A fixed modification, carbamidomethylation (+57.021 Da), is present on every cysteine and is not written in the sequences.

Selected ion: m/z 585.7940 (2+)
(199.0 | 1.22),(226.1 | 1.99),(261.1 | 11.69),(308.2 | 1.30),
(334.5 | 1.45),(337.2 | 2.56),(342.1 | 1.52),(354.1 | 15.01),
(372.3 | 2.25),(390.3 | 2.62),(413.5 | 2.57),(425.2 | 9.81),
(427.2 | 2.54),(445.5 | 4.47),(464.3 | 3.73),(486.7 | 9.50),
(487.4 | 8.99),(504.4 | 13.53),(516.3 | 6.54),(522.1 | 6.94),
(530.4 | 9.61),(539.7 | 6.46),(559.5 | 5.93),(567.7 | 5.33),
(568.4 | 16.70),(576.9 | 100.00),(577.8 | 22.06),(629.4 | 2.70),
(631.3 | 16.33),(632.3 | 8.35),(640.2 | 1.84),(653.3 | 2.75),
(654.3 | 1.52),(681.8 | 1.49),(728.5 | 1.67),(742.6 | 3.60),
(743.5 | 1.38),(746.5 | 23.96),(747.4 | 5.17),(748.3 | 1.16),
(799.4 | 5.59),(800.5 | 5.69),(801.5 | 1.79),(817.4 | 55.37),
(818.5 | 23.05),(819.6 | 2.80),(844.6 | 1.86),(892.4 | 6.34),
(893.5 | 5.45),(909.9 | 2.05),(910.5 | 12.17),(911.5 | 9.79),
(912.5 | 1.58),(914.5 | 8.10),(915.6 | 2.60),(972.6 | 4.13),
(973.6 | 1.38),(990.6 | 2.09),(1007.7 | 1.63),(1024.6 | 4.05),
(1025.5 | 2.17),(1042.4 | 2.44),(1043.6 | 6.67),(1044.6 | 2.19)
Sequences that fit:
- YW[+3.9949]ADIKENK | very likely, 90%
Mods: oxidation to kynurenine on W2
Elemental formula: C53H79N13O17
Calculated monoisotopic mass: 1169.5717 Da
Explained intensity: 65%
Cleavages seen: 8 of 8
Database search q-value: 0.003
Source protein: Nuclear receptor-binding protein (NRBP1, Q9UHY1)
Taxon: Homo sapiens
Residues whose order the peaks leave open: none
Annotation: y2 (261.1); b2 (354.1); y3-H2O (372.3); y3 (390.3); b3 (425.2); y8++ (504.4); b4-H2O (522.1); p-H2O++ (576.9); y5 (631.3); y5 isotope (632.3); b5 (653.3); b5 isotope (654.3); y6 (746.5); y6 isotope (747.4); y7-H2O (799.4); y7-NH3 (800.5); y7-NH3 isotope (801.5); y7 (817.4); y7 isotope (818.5); b7-H2O (892.4); b7 (910.5); y8-NH3 (990.6); b8 (1024.6); b8 isotope (1025.5)

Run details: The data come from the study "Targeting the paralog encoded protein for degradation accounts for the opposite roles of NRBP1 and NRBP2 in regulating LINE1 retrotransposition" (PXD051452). Sample source (organism): Homo sapiens. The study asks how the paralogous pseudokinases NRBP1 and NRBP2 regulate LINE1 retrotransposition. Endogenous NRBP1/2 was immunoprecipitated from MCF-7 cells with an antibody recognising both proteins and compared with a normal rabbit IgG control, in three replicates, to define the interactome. Recorded for this sample: strain: MCF-7; material: cells; extract: immunoprecipitate, in-gel trypsin digest. For digestion, trypsin was used. Expect fragment mass errors of up to 0.5 m/z.